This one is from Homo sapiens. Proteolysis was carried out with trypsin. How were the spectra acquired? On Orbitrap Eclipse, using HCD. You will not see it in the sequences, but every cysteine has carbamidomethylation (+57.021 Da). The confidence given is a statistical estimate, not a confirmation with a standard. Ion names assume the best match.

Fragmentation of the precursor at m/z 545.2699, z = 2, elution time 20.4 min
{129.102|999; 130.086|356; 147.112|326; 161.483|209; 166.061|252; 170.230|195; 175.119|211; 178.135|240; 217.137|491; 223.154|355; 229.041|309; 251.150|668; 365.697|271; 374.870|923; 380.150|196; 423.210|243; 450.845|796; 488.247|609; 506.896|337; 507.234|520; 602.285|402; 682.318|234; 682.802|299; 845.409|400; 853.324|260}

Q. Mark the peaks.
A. y1 175.119, a2 217.137, y6²⁺ 365.697, y7²⁺ 423.210, b4 488.247, b5 602.285, b6-NH3 682.318, y7 845.409

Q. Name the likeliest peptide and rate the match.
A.
1. MLDKNPESR [99%]

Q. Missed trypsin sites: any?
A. Cleavage was missed after K4, for a total of 1.

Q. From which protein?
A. Calcium/calmodulin-dependent protein kinase kinase 2 (CAMKK2, Q96RR4), residues 426 to 434.